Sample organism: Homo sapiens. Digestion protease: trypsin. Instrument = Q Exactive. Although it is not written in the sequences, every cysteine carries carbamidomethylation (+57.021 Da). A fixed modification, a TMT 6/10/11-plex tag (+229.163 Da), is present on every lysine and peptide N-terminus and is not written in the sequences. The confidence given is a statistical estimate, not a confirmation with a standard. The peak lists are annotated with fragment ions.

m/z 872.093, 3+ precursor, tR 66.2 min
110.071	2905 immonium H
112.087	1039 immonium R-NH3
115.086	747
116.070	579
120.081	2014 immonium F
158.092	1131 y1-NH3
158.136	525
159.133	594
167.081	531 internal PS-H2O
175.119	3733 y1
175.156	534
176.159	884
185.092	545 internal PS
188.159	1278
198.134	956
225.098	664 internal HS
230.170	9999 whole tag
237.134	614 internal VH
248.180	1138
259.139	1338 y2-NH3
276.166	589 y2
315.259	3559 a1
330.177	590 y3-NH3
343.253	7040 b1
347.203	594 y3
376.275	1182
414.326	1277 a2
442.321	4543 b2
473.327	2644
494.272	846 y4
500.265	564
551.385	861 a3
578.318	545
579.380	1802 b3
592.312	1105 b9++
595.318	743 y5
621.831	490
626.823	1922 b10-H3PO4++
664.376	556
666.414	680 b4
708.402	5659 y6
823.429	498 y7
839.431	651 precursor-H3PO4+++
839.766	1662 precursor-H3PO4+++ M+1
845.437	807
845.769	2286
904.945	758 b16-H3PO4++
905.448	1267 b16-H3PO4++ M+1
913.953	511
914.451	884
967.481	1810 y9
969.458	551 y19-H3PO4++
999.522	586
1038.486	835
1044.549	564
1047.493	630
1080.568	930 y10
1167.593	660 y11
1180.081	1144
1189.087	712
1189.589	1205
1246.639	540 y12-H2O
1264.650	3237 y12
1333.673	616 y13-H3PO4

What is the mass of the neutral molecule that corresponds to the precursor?
The value is 2613.257 Da, the product of (m/z − 1.00728) and 3.

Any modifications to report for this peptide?
Yes, specifically phosphorylation on S10.

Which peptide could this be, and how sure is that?
LVHSGSGCRS(+79.97)PSLGSDLTFATR - 99%

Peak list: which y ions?
y1, y2, y3, y4, y5, y6, y7, y9, y10, y11 and y12.